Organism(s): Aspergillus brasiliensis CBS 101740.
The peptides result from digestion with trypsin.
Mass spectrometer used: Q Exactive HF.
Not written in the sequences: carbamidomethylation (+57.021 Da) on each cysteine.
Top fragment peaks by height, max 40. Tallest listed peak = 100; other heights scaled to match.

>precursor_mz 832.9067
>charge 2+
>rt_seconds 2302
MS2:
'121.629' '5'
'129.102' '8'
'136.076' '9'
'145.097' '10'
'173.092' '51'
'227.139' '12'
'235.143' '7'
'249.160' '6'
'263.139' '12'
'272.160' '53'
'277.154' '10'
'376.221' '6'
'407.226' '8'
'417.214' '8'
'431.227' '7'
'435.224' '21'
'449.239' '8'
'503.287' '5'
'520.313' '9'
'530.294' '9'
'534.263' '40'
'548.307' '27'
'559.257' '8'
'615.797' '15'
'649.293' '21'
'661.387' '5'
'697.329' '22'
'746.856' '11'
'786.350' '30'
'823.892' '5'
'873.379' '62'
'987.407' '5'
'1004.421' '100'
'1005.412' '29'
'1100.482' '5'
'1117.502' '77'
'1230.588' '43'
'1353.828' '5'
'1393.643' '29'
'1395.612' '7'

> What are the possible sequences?
TAVYLIMSHDSSQGR (0.99)

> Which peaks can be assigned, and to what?
m/z 534.26: y5
m/z 649.29: y6 +D
m/z 786.35: y7 +H
m/z 873.38: y8 +S
m/z 1004.42: y9 +M
m/z 1117.50: y10 +I
m/z 559.26: y10 2+
m/z 1230.59: y11 +L
m/z 615.80: y11 2+
m/z 1393.64: y12 +Y
m/z 697.33: y12 2+
m/z 746.86: y13 2+ +V
m/z 173.09: b2 +TA
m/z 272.16: b3 +V
m/z 435.22: b4 +Y
m/z 548.31: b5 +L
m/z 661.39: b6 +I
m/z 1100.48: y10-NH3
m/z 417.21: b4-H2O
m/z 530.29: b5-H2O
m/z 145.10: a2
m/z 407.23: a4
m/z 520.31: a5
m/z 823.89: p-H2O 2+
m/z 235.14: int. VY-CO
m/z 249.16: int. YL-CO
m/z 263.14: int. VY
m/z 277.15: int. YL
m/z 376.22: int. VYL
m/z 136.08: imm. Y

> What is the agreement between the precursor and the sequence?
Against the calculated m/z of 832.9067, the error is 0.0 ppm.

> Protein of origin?
Cholesterol oxidase (ASPBRDRAFT_204420, A0A1L9URA2), residues 532 to 546.